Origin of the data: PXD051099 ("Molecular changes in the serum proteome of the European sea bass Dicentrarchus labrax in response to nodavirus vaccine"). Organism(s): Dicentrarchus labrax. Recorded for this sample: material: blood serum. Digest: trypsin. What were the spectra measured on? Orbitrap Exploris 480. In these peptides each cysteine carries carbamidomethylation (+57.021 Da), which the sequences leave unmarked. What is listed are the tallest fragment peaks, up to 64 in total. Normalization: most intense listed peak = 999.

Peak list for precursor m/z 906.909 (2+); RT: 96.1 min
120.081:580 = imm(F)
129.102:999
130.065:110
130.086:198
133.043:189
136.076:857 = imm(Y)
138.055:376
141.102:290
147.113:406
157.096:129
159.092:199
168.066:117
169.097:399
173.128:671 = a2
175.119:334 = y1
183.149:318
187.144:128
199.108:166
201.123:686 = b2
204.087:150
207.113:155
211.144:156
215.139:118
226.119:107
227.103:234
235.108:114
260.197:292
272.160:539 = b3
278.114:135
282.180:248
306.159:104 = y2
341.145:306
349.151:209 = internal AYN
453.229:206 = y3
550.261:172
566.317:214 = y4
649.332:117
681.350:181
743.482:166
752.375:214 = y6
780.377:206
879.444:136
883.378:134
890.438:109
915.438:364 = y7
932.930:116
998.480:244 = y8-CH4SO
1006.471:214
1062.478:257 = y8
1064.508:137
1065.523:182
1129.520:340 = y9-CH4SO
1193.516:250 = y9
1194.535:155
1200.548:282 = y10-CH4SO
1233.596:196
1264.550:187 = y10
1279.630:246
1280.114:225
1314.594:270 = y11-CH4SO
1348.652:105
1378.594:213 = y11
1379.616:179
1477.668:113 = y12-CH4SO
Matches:
#1 SIAYNAMM(ox)YADIFMR (95%)
PTMs: oxidation on M8
Calculated monoisotopic mass: 1811.8045 Da
Share of listed intensity explained: 44%
Cleavages seen: 12 of 14
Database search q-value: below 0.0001
Protein: Vitellogenin domain-containing protein (pum2, A0A8C4FGP8)
Taxon: Dicentrarchus labrax
Neutral mass: 1811.803 Da